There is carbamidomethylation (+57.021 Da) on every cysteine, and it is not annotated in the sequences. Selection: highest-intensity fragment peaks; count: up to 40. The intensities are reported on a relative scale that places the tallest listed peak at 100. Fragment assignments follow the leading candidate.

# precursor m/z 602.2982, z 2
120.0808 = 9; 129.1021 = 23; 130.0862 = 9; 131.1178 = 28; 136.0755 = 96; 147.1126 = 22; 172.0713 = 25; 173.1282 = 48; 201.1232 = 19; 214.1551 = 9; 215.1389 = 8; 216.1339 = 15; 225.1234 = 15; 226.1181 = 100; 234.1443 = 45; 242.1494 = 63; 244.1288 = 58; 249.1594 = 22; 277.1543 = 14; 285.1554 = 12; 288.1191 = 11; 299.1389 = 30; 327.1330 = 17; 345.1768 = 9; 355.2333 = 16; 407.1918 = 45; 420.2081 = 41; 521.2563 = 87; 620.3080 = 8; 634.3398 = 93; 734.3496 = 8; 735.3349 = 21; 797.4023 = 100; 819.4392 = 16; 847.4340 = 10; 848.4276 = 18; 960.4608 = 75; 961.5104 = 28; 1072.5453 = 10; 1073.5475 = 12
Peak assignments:
- y1 +K, 147.1126
- y2 +S, 234.1443
- y4 +GE, 420.2081
- y5 +T, 521.2563
- y6 +I, 634.3398
- y7 +Y, 797.4023
- y8 +Y, 960.4608
- y9 +I, 1073.5475
- b2 +[Carbamyl]-SI, 244.1288
- b3 +Y, 407.1918
- y1-H2O, 129.1021
- y1-NH3, 130.0862
- y3-H2O, 345.1768
- b2-H2O, 226.1181
- a2, 216.1339
- int IT, 215.1389
- int IY-CO, 249.1594
- int IY, 277.1543
- int TGE, 288.1191
- int YY-CO, 299.1389
- int YY, 327.1330
- Imm-Y, 136.0755
First choice: [Carbamyl]-SIYYITGESK
ID confidence: probable
Molecular formula: C54H82N12O19; Theoretical neutral mass: 1202.5819 Da; Intensity explained: 72%; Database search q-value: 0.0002; Observed mass: 1202.582 Da; Stretches of unproven order: G7-E8

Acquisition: Species sampled: Homo sapiens. The sample: strain: LX-2; material: hepatic stellate cells (live-cell labeling); comparison: 20 µM DP-PT probe versus 20 µM DP-PT probe plus 100 µM DP. Proteolytic enzyme: trypsin. MS instrument: Q Exactive | fragmentation: HCD.